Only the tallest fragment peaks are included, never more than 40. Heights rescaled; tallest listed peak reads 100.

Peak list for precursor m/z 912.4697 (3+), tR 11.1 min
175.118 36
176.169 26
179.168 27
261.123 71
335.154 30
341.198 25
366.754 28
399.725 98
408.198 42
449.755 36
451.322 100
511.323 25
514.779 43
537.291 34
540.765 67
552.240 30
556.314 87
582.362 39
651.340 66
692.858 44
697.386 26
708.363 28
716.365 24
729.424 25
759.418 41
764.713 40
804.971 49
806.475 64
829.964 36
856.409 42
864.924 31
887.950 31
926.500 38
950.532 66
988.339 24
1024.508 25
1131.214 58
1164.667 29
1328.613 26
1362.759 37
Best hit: [TMTpro]-NHIEQFLDTNETPYFMK[TMTpro]
Posterior probability: 99%
Elemental formula: C112[13C]14H189N25[15N]4O36S
Calculated monoisotopic mass: 2734.3922 Da
Mass error: -1.8 ppm
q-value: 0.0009
Precursor neutral mass: 2734.387 Da
Peptide ends: one end was not made by the enzyme
Stretches of unproven order: N1-H2, I3-E4, L7-D8, T9-Y14
Assigned peaks:
399.725	b4++
451.322	y1
537.291	b6++
556.314	b2
582.362	y2
651.340	b8++
692.858	b9-H2O++
729.424	y3
864.924	b12-H2O++
926.500	b5

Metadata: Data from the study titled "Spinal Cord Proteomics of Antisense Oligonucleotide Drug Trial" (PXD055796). This one is from Homo sapiens. Sample conditions: run type: fraction series; material: spinal cord tissue; extract: high-pH reversed-phase peptide fraction; fraction: 87. Digested with trypsin. Instrument and fragmentation method: Orbitrap Astral, HCD.